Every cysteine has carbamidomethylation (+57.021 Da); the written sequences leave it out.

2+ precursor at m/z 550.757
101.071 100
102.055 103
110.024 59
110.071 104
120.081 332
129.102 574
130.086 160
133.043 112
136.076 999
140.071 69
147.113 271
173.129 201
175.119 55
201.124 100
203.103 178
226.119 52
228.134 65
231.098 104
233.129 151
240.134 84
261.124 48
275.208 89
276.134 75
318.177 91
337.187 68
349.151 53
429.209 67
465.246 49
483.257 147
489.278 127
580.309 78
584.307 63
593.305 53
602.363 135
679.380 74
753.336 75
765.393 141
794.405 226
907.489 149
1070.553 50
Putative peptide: DGYM[+31.9898]LSLNR (likely, 75%)
Fragment ions:
101.071 100 none
102.055 103 none
110.024 59 none
110.071 104 none
120.081 332 none
129.102 574 none
130.086 160 none
133.043 112 none
136.076 999 imm(Y)
140.071 69 none
147.113 271 none
173.129 201 none
175.119 55 y1
201.124 100 none
203.103 178 none
226.119 52 none
228.134 65 none
231.098 104 none
233.129 151 none
240.134 84 none
261.124 48 none
275.208 89 none
276.134 75 none
318.177 91 none
337.187 68 none
349.151 53 none
429.209 67 none
465.246 49 none
483.257 147 none
489.278 127 y4
580.309 78 none
584.307 63 none
593.305 53 none
602.363 135 y5
679.380 74 none
753.336 75 none
765.393 141 y6
794.405 226 none
907.489 149 none
1070.553 50 none

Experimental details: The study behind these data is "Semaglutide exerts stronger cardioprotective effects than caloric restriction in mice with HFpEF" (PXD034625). The sample was obtained from Mus musculus. The sample: material: blood plasma. The sample was digested using trypsin. Fragmented by HCD.